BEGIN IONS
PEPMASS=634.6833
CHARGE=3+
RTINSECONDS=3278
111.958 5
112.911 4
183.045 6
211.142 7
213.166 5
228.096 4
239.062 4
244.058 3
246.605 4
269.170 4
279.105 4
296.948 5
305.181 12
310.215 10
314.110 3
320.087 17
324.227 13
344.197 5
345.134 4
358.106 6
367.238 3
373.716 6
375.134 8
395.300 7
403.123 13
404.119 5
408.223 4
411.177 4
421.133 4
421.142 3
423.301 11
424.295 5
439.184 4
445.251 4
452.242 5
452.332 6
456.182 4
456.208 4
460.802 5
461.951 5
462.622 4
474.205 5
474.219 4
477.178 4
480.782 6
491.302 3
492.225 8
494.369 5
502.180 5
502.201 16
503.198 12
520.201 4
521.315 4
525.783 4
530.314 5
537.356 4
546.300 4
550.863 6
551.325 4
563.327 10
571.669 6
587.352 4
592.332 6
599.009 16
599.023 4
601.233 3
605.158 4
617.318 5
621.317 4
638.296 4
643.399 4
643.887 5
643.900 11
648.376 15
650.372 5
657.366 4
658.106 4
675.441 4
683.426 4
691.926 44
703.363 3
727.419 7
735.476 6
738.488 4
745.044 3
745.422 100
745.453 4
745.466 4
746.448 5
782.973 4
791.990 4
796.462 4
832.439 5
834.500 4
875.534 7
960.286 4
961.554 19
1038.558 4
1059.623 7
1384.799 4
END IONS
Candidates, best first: {"(cam)-DM(ox)TVPILVSKPPVFTGK": 0.85, "D(cam)M(ox)TVPILVSKPPVFTGK": 0.05}
Localization is not certain.
Molecular formula: C87H144N20O25S
Share of listed intensity explained: 45%
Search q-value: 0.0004
Measured neutral mass: 1901.028 Da
Order taken from the database: D1-M2, S9-K10, T15-K17
Assignments for the first candidate:
| m/z | ion |
|---|---|
| 305.181 | y3 |
| 452.242 | y4 |
| 551.325 | y5 |
| 648.376 | y6 |
| 745.422 | y7 |
| 480.782 | y9²⁺ |
| 1059.623 | y10 |
| 530.314 | y10²⁺ |
| 643.399 | y12²⁺ |
| 691.926 | y13²⁺ |
| 791.990 | y15²⁺ |
| 320.087 | b2 |
| 421.142 | b3 |
| 520.201 | b4 |
| 727.419 | y7-H2O |
| 521.315 | y10-H2O²⁺ |
| 782.973 | y15-H2O²⁺ |
| 403.123 | b3-H2O |
| 456.208 | b4-CH4SO |
| 502.201 | b4-H2O |
| 310.215 | internal-VPI |
| 324.227 | internal-PIL |
| 344.197 | internal-PVF |
| 423.301 | internal-VPIL |

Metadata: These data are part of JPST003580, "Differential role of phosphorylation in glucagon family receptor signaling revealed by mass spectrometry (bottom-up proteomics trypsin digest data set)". The specimen is from Homo sapiens. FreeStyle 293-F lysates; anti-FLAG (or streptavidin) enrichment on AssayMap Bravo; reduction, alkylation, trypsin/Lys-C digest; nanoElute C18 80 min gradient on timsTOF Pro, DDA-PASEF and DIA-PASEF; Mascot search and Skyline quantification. Sample conditions: strain: FreeStyle 293-F; material: cells; treatment: vehicle (DMSO); time: 10 min. Proteins were cut into peptides with trypsin.